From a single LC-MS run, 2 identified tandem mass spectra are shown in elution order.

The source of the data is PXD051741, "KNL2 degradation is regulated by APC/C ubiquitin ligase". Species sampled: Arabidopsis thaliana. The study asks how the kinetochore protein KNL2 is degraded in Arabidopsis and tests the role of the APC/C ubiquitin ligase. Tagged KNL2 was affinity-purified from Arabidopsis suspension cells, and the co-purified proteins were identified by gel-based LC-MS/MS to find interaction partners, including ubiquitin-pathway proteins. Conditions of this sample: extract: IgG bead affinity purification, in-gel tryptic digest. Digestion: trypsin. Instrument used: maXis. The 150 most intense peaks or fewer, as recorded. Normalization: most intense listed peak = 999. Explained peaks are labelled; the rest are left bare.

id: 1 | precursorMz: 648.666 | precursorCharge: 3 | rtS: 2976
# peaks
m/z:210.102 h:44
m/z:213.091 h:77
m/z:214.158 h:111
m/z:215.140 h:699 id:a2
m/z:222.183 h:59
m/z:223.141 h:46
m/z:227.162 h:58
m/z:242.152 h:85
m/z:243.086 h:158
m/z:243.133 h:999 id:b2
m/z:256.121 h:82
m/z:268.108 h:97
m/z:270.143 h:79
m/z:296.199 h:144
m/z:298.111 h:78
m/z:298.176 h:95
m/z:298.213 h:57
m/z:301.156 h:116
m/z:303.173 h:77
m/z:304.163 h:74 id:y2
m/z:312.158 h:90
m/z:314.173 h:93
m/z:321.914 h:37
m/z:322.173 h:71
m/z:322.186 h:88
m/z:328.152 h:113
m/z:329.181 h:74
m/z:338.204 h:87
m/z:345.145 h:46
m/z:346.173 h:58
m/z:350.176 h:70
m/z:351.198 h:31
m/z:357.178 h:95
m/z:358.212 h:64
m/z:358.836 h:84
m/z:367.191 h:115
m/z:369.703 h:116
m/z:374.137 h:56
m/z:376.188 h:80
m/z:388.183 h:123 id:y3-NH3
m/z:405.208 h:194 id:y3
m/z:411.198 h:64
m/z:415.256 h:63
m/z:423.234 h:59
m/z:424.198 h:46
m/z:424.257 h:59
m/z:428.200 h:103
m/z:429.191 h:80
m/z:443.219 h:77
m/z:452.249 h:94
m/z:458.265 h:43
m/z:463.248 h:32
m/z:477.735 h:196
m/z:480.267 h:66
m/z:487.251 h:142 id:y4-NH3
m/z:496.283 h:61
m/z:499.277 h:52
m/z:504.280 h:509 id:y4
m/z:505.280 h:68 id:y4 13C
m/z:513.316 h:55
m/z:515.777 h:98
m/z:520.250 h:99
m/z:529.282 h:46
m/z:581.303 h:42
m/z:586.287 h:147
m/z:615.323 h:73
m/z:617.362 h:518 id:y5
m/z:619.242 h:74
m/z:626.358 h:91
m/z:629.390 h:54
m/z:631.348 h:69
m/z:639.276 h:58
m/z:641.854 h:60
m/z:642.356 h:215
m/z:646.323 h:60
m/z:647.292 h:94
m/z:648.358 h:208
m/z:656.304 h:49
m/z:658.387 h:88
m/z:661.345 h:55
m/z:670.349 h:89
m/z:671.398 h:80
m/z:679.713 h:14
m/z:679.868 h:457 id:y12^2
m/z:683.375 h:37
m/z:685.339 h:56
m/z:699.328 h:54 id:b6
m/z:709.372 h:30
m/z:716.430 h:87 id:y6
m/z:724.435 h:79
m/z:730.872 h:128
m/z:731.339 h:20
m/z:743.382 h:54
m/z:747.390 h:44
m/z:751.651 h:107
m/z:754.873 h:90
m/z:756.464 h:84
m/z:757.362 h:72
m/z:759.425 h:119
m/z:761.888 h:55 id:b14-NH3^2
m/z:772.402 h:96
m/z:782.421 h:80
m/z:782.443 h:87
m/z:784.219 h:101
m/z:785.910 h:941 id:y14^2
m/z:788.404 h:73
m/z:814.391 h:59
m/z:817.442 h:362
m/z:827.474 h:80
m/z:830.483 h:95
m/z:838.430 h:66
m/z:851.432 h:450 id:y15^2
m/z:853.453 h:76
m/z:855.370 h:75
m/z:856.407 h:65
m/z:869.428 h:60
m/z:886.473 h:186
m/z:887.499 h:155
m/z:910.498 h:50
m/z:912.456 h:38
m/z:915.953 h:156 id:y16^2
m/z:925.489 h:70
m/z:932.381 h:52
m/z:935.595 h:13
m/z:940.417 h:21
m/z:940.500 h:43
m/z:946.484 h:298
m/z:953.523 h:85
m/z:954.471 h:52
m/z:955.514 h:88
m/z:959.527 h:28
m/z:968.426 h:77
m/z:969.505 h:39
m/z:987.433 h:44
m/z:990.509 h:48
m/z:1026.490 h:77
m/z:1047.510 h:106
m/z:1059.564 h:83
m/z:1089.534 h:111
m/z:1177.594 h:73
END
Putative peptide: LEMPDLRDGSNVIVTER
Estimated confidence: confident
Molecular formula: C81H138N24O29S
Bonds covered: 10 of 16
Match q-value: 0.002

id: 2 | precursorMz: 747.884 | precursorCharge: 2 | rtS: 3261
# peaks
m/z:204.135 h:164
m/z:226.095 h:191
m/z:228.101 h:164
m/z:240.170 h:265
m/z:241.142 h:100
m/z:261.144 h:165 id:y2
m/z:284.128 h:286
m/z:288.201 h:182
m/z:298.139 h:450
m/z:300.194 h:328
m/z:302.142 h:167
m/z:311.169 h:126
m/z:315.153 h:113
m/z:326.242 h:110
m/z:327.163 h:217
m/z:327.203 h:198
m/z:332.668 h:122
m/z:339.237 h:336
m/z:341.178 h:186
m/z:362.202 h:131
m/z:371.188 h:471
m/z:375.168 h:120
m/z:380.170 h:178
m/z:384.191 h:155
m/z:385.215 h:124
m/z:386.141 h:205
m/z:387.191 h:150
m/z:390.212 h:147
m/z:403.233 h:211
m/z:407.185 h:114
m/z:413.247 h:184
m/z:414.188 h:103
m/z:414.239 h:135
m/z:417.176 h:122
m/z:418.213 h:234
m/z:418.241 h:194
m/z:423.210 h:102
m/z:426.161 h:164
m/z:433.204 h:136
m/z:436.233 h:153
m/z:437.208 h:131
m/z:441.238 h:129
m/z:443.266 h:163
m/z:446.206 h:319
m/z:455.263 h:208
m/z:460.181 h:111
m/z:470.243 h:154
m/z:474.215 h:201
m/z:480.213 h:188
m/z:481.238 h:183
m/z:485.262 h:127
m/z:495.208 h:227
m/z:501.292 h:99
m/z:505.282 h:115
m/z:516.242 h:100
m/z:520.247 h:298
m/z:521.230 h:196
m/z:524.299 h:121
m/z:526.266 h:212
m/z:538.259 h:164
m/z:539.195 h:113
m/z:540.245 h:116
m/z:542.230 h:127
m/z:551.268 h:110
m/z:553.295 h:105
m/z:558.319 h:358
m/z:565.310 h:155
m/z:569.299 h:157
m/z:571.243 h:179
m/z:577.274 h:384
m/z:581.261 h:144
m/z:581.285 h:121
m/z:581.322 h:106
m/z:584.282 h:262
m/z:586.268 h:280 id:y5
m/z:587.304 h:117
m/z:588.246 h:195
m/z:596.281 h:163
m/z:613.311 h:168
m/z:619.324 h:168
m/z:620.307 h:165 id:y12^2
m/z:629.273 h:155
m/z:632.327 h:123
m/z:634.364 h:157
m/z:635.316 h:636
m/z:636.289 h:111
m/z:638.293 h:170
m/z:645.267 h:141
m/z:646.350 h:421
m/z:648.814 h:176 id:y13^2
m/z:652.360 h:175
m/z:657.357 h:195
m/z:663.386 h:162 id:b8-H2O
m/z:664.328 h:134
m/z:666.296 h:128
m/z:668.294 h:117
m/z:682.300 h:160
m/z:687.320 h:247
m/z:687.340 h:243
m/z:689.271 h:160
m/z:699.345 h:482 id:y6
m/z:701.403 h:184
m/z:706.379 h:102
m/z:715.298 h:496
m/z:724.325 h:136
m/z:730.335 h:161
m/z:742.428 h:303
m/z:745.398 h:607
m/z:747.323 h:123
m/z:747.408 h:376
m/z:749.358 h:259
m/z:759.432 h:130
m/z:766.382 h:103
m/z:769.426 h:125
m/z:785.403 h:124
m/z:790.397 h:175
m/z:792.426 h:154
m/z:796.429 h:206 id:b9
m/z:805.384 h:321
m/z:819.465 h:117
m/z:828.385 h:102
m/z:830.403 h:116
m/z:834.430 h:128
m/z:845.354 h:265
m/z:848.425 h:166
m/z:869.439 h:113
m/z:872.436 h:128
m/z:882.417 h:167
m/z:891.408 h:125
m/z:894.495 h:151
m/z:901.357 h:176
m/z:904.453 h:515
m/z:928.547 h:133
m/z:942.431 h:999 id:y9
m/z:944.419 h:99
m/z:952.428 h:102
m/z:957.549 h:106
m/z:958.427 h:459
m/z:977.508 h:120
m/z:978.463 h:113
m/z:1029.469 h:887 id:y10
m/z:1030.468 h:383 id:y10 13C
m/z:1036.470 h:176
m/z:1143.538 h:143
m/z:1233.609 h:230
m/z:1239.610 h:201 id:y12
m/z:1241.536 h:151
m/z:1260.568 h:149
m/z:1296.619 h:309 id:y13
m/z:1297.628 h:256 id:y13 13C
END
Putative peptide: VVGPISGADLHGMLE
Estimated confidence: confident
Molecular formula: C65H107N17O21S
Bonds covered: 7 of 14
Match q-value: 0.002